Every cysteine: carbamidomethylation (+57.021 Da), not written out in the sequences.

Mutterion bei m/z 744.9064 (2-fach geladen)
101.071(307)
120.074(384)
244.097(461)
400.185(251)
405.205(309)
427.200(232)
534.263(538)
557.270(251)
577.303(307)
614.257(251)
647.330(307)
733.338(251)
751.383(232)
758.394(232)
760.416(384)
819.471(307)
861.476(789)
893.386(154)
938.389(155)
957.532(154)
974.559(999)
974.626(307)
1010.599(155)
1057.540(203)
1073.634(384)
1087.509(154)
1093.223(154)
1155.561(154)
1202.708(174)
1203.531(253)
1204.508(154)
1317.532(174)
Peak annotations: 405.205 y4 | 647.330 y6 | 760.416 y7 | 861.476 y8 | 974.559 y9 | 1073.634 y10 | 957.532 y9-NH3
First choice: ATNEVLTILENGSK (90%)
Calculated monoisotopic mass: 1487.7831 Da | Bond coverage: 6 of 13 | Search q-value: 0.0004 | Measured neutral mass: 1487.798 Da

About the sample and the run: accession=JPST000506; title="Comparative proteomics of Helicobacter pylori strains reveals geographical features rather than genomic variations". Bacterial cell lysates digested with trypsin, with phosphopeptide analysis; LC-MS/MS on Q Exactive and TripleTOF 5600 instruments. Enzymatic digestion was performed using trypsin.